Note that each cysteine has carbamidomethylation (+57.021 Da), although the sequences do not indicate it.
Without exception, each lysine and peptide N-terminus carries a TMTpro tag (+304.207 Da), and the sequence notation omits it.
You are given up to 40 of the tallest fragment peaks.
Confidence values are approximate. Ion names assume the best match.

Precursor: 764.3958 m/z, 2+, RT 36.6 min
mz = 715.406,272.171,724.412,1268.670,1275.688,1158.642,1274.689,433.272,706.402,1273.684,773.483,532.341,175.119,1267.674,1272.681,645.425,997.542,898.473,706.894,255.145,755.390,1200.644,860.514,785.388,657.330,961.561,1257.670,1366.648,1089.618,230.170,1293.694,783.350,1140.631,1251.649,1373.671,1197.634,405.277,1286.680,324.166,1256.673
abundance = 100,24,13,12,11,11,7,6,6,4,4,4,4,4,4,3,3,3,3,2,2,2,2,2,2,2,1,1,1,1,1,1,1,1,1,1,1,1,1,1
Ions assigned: 175.119 is y1 +R, 272.171 is y2 +P, 433.272 is b1 +Q, 532.341 is b2 +V, 645.425 is b3 +L, 773.483 is b4 +Q, 860.514 is b5 +S, 961.561 is b6 +T, 1089.618 is b7 +Q, 255.145 is y2-17, 657.330 is y6-98, 785.388 is y7-98, 898.473 is y8-98, 997.542 is y9-98, 1158.642 is b8-98, 405.277 is a1, 715.406 is p-98^2, 755.390 is p-18^2
Peptide: QVLQSTQS[Phospho]PR (0.99)
Modifications: phosphorylation on S8
Formula: C55[13C]7H108N17[15N]2O23P
Theoretical neutral mass: 1526.7779 Da
Error: -0.5 ppm
Share of listed intensity explained: 69%
Backbone bonds with an ion: 9 of 9
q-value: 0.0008
Observed mass: 1526.777 Da

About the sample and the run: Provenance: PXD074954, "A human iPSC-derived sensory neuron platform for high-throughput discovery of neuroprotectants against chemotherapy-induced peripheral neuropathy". The analysed material came from Homo sapiens. Conditions of this sample: run type: fraction series; extract: Fe-NTA phosphopeptide enrichment; fraction: 18. For digestion, trypsin was used. Spectra were recorded on Orbitrap Ascend using HCD fragmentation.